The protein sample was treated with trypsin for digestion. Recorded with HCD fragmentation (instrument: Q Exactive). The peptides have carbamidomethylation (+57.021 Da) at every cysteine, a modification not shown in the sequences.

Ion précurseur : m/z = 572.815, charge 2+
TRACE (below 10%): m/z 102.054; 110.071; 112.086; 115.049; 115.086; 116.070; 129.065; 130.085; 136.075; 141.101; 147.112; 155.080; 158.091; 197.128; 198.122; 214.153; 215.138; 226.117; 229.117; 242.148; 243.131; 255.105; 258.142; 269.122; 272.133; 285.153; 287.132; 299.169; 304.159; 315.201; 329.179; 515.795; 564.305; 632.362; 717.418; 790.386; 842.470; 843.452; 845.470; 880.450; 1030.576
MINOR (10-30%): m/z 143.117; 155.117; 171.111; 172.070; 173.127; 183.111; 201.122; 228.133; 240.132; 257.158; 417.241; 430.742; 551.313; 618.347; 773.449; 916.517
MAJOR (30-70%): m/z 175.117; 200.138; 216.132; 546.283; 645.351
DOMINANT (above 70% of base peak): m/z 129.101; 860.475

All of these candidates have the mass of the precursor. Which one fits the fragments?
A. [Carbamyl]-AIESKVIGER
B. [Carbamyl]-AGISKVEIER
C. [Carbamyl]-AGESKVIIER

Choose B, [Carbamyl]-AGISKVEIER.

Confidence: good, 90%
Annotated peaks: 175.117 [y1]; 304.159 [y2]; 417.241 [y3]; 546.283 [y4]; 645.351 [y5]; 773.449 [y6]; 860.475 [y7]; 430.742 [y7++]; 1030.576 [y9]; 515.795 [y9++]; 115.049 [b1]; 172.070 [b2]; 285.153 [b3]; 158.091 [y1-NH3]; 287.132 [y2-NH3]; 842.470 [y7-H2O]; 843.452 [y7-NH3]; 257.158 [a3]; 564.305 [precursor-NH3++]; 143.117 [internal GI-CO]; 171.111 [internal GI]; 173.127 [internal IS-CO]; 183.111 [internal IS-H2O]; 198.122 [internal SK-H2O]; 201.122 [internal IS]; 215.138 [internal EI-CO]; 216.132 [internal SK]; 229.117 [internal VE]; 240.132 [internal GIS-H2O]; 243.131 [internal EI]; 258.142 [internal GIS]; 315.201 [internal SKV]; 102.054 [immonium E]; 112.086 [immonium R-NH3]